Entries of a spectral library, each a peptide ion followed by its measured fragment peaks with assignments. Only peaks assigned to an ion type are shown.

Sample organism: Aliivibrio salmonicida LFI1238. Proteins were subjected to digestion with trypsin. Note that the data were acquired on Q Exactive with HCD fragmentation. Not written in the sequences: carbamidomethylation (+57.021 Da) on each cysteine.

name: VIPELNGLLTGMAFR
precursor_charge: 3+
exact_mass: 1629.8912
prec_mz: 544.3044
mz_array: [120.081,158.092,159.077,175.119,185.165,187.144,199.108,213.160,215.139,227.103,260.106,285.156,305.161,322.189,340.187,376.198,393.224,454.229,511.251,524.265,581.286,624.335,682.333,723.402,777.407,795.418,908.503,965.523,1079.567,1192.651]
intensity_array: [59,57,59,222,1000,60,333,258,85,695,46,116,99,104,311,51,296,85,177,241,791,158,792,60,104,351,48,113,99,89]
ann: ["Imm-F","y1-NH3","internal-TG","y1","a2","internal-LT-CO","internal-PE-CO","b2","internal-LT","internal-PE","internal-GMA","internal-LNG","y2-NH3","y2","internal-IPE","y3-NH3","y3","internal-PELN","internal-PELNG","y4","y5","internal-PELNGL","y6","b7","y7-H2O","y7","y8","y9","y10","y11"]
Posterior probability: 99%

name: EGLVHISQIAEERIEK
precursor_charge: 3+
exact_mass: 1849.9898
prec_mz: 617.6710
mz_array: [129.102,130.086,147.113,187.071,216.098,223.155,237.134,251.150,300.155,350.218,437.734,485.266,518.270,536.282,545.339,601.821,611.666,612.001,631.356,649.366,658.365,674.382,718.388,726.893,776.427,785.414,803.424,846.445,864.457,874.461,987.545,1202.636]
intensity_array: [189,222,282,293,146,378,197,334,292,117,236,159,321,154,132,154,359,490,292,140,166,316,194,435,156,126,603,440,278,1000,239,263]
ann: ["y1-H2O","y1-NH3","y1","b2","internal-SQ","internal-HI-CO","internal-VH","internal-HI","b3","internal-LVH","y7^2","y8-H2O^2","b5-H2O","b5","y4","y10^2","precursor-H2O^3","precursor-H2O^3+i","b6-H2O","b6","y11^2","y5","b7-H2O","y12^2","y13^2","y6-H2O","y6","b8-H2O","b8","y7","y8","y10"]
Posterior probability: 99%

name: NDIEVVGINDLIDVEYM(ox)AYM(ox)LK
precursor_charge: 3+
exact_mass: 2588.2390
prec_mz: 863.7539
mz_array: [201.124,202.082,229.118,230.077,243.134,260.197,315.166,342.202,343.161,358.161,400.183,407.232,472.204,506.297,570.297,571.271,577.336,641.333,670.341,727.363,840.444,887.433,951.429,1016.478,1080.473,1230.573,1294.567,1343.661,1407.657]
intensity_array: [609,166,429,826,260,175,129,222,1000,176,216,298,515,146,207,406,139,233,167,122,131,246,227,234,159,327,255,173,129]
ann: ["internal-DI-CO","a2","internal-DI","b2","internal-IE","y2","a3","internal-IEV","b3","internal-DIE","internal-GIND","y3","b4","y4-CH4SO","y4","b5","y5-CH4SO","y5","b6","b7","b8","y7-CH4SO","y7","y8-CH4SO","y8","y10-CH4SO","y10","y11-CH4SO","y11"]
Posterior probability: 99%

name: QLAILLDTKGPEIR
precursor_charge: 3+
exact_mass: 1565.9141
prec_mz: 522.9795
mz_array: [157.133,175.119,185.128,199.180,214.155,224.139,225.123,227.175,229.118,230.150,288.203,295.176,296.160,298.212,342.202,350.211,400.734,408.260,458.248,514.298,514.790,521.344,571.320,663.393,699.415,749.454,800.462,915.489,1028.573]
intensity_array: [185,239,176,215,217,132,68,144,106,146,410,157,73,137,75,100,234,181,142,182,196,160,1000,80,157,151,182,258,102]
ann: ["internal-LA-CO","y1","internal-LA","internal-IL-CO","a2","b2-H2O","b2-NH3","internal-IL","internal-LD","internal-TK","y2","b3-H2O","b3-NH3","internal-LAI","internal-LLD","y6^2","y7^2","b4-H2O","y8^2","y4","y9^2","b5-H2O","y5","y12^2","y6","b7-H2O","y7","y8","y9"]
Posterior probability: 99%